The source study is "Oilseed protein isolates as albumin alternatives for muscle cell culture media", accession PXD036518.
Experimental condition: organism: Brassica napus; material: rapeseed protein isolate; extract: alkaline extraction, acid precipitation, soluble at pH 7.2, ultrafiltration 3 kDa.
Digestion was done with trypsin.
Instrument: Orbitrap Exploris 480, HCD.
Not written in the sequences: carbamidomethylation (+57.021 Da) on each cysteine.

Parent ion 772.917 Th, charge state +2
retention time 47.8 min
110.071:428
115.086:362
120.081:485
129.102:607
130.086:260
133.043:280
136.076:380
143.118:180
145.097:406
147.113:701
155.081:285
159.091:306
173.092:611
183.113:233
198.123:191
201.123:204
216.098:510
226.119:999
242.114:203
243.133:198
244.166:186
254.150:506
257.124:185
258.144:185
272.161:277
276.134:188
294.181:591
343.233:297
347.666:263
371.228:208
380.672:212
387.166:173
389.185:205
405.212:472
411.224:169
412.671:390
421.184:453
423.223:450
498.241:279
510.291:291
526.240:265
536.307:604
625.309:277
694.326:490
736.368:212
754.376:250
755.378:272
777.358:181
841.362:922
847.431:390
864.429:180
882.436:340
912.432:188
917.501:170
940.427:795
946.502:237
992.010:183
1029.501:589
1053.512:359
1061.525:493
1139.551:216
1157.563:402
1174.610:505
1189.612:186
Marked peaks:
Imm-H	110.071
y1-H2O	129.102
y1-NH3	130.086
Imm-Y	136.076
y1	147.113
b2-H2O	183.113
b2	201.123
a3	244.166
b3-H2O	254.150
internal SAV	258.144
b3	272.161
a4	343.233
b4	371.228
y7	847.431
y8	946.502
y9	1061.525
y10	1174.610
Proposed peptide: LSAVLDVYEAHLSK 99%
Mods: none | Explained intensity: 27% | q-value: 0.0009 | Observed mass: 1543.819 Da